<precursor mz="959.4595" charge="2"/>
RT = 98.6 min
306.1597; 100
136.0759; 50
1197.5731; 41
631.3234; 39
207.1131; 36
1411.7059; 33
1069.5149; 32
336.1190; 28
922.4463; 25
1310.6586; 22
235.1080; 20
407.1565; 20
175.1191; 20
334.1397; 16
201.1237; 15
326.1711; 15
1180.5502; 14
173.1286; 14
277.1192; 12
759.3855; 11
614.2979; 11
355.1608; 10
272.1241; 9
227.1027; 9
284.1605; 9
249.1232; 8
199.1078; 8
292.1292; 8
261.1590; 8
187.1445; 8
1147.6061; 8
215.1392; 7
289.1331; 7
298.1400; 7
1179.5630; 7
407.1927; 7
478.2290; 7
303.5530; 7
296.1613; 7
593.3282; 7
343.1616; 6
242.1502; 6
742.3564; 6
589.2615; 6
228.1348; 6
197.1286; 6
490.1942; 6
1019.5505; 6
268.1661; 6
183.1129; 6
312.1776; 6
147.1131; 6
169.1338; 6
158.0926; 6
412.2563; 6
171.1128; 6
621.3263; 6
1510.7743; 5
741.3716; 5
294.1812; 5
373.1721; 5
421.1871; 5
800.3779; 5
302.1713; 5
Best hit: FEGINSEVLEYDEVFK, probability 0.50
Interpreted peaks:
ion	m/z
y1	147.1131
y2	294.1812
y6	800.3779
b2	277.1192
b3	334.1397
a2	249.1232
immonium Y	136.0759

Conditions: Species: Staphylococcus aureus. The sample: strain: SA191REV (sequence type 239); material: cells; medium: LB. Peptides were generated by digestion with trypsin. Measurements were performed with Q Exactive HF as the instrument.